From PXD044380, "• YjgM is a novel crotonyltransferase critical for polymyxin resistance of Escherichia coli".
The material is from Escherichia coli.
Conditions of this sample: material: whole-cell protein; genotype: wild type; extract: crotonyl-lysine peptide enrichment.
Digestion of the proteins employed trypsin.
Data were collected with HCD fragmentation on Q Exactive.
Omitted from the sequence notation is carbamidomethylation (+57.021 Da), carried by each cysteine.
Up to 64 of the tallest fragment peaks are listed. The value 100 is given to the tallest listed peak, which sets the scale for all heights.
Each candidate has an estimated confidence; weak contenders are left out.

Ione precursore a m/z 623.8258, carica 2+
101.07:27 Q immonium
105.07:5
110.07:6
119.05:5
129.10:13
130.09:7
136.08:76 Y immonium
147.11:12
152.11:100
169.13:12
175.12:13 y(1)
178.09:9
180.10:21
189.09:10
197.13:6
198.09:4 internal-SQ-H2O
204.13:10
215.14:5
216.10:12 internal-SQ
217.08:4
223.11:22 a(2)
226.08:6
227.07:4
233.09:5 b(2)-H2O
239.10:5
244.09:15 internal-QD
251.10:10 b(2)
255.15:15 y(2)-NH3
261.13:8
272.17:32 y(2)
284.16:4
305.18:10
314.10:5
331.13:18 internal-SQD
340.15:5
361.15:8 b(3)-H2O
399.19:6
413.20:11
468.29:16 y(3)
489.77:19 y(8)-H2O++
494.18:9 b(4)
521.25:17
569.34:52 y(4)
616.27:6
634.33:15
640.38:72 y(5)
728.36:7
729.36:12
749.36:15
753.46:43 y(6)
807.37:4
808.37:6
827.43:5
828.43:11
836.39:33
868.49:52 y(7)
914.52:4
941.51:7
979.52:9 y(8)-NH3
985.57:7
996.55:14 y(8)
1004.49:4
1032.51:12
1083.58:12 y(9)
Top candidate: YSQDLATK[Crotonyl]PR
Confidence: high
Modified residues: crotonylation on K8 | Molecular formula: C55H87N15O18 | Calculated mass: 1245.6354 Da | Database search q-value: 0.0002 | From protein: GTPase ObgE/CgtA (obgE, P42641) | Protein's organism: Escherichia coli | Order not shown by the fragments: none